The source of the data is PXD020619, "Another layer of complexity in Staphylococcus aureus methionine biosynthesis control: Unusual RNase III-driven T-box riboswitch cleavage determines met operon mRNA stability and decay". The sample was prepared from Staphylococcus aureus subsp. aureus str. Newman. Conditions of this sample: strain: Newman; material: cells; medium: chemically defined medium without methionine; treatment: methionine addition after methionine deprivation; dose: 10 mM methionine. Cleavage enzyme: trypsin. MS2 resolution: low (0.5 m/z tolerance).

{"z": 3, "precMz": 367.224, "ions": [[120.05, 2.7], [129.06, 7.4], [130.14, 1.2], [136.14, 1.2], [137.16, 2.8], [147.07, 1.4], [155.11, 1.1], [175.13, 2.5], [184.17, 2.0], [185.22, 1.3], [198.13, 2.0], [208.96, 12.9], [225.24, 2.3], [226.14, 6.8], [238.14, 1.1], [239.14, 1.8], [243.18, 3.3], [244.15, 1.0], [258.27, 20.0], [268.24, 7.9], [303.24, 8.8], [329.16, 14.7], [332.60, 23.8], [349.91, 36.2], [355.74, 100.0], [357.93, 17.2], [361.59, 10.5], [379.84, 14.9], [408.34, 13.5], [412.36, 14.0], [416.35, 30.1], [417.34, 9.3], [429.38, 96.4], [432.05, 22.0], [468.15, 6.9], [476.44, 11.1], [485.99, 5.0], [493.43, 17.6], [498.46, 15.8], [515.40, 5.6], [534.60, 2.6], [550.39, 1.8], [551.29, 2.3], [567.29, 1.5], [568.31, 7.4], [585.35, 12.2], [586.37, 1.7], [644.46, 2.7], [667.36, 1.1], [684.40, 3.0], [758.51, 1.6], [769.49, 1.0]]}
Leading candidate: NKVNEVIKR
Posterior probability: 0.99
Lower-ranked matches: n/a
Chemical formula: C47H86N16O14; Monoisotopic mass: 1098.6509 Da; Protein match: Catabolite control protein A (ccpA, P67655); Location: 35-43; Species: Staphylococcus aureus; Measured neutral mass: 1098.650 Da; Stretches of unproven order: none
Ion assignments: y_1 = 175.13 | y_3(2+) = 208.96 | b_2-18 = 225.24 | b_2-17 = 226.14 | b_2 = 243.18 | y_4(2+) = 258.27 | y_2 = 303.24 | precursor-18(3+) = 361.59 | y_6(2+) = 379.84 | y_3 = 416.35 | y_3 13C = 417.34 | y_7(2+) = 429.38 | y_8(2+) = 493.43 | y_4-17 = 498.46 | y_4 = 515.40 | b_5-17 = 568.31 | b_5 = 585.35 | b_5 13C = 586.37 | y_5 = 644.46 | b_6 = 684.40 | y_6 = 758.51